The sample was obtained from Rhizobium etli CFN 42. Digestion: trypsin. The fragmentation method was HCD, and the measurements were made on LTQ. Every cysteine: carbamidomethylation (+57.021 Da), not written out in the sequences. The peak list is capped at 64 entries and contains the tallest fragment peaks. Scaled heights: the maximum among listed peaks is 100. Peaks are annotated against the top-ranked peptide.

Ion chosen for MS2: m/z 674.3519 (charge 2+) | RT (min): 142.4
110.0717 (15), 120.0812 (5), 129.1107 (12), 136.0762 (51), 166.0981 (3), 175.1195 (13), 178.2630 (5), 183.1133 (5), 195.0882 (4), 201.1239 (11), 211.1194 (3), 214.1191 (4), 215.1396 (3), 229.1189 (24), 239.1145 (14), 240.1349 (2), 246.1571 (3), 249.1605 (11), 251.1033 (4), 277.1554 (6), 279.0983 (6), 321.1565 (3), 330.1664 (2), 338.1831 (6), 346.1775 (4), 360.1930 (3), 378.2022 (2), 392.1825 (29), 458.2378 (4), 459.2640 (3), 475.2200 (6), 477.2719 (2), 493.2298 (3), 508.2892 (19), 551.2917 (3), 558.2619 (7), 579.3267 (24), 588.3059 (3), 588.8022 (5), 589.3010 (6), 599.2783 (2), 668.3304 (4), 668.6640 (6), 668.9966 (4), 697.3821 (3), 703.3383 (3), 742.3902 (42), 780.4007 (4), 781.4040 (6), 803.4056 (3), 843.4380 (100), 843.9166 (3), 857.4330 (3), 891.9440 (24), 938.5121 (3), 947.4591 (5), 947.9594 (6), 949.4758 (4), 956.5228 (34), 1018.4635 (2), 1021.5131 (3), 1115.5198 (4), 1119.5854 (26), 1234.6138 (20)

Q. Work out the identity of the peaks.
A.
136.0762: imm Y
175.1195: y1
201.1239: a2
215.1396: int(LT)
229.1189: b2
249.1605: int(YL-28)
251.1033: int(DY-28)
277.1554: int(YL)
279.0983: int(DY)
321.1565: y2-17
338.1831: y2
360.1930: int(YLT-18)
378.2022: int(YLT)
392.1825: b3
493.2298: int(DYLT)
508.2892: y4
551.2917: y9-18^2
579.3267: y5
588.3059: b5-18
742.3902: y6
843.4380: y7
938.5121: y8-18
956.5228: y8
1119.5854: y9
1234.6138: y10

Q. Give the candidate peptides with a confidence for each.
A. IDYLTYAGIYR
Assignment confidence: very high

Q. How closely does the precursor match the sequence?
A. That is an error of +1.6 ppm, since the calculated m/z is 674.3508.

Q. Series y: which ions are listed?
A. y1, y2, y4, y5, y6, y7, y8, y9 and y10.

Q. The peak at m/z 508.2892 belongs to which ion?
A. That's y4 at m/z 508.2892, in other words the last 4 residues (GIYR), charge 1+.